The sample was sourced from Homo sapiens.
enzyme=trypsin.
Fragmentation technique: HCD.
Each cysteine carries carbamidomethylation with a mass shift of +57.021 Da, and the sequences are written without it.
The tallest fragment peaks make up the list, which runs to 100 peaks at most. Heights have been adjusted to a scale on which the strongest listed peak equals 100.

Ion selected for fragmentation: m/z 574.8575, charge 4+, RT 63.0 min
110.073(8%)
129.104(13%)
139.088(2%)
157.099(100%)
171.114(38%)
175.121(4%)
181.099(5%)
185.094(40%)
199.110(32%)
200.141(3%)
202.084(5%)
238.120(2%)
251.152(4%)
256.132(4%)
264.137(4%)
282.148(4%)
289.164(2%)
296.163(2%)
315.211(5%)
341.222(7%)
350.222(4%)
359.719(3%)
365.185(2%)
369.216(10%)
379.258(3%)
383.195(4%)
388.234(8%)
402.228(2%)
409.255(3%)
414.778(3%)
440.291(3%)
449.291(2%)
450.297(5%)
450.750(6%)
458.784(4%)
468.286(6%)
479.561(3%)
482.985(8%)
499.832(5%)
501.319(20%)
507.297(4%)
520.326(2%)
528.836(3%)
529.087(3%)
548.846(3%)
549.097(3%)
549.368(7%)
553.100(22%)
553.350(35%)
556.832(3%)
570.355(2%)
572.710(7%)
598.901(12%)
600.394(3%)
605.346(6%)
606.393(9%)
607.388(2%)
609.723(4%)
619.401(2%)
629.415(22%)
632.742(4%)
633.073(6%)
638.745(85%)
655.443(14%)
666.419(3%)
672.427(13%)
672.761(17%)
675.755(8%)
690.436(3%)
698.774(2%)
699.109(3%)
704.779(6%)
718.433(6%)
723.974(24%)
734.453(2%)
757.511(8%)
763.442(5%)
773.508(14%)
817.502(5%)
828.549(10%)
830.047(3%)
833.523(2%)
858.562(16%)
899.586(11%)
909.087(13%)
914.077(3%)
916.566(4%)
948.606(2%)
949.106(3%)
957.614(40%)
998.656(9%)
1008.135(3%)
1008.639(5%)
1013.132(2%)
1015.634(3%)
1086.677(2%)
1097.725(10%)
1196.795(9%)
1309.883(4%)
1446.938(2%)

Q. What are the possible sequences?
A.
1) SPPTPTGLVHLVVVAAKKLVNR (firm)

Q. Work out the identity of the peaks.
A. 157.099 a2, 638.745 y18+++, 185.094 b2, 957.614 y18++, 171.114 int GL, 553.350 y21++++ M+1, 199.110 int PT, 723.974 y13++, 553.100 y21++++, 629.415 y5, 501.319 y4, 672.761 y19+++ M+1, 858.562 y16++, 655.443 y12++, 773.508 y14++, 909.087 y17++, 672.427 y19+++, 598.901 y11++, 899.586 y8, 369.216 int PTGL, 1097.725 y10, 828.549 y7, 998.656 y9, 1196.795 y11, 606.393 y17+++, 110.073 H immonium, 388.234 y3, 482.985 y13+++, 757.511 y6, 341.222 int VVAA, 572.710 y16+++, 549.368 y10++, 704.779 y20+++, 468.286 int PTGLV, 605.346 int PTGLVH, 315.211 y5++, 181.099 int PT-H2O, 499.832 y9++, 450.297 y8++, 1008.639 y19++ M+1, 264.137 b3-H2O, 175.121 y1, 256.132 int PTG, 350.222 int LVH, 251.152 int HL, 1309.883 y12, 383.195 b4, 282.148 b3, 949.106 y18-NH3++, 1008.135 y19++, 529.087 y20++++ M+1, 379.258 y6++, 528.836 y20++++, 200.141 int AK, 830.047 y15++, 414.778 y7++, 289.164 y2, 238.120 int PTG-H2O, 449.291 int VHLV, 1446.938 y13, 296.163 int PPT, 948.606 y18-H2O++, 365.185 b4-H2O, 570.355 p-H2O++++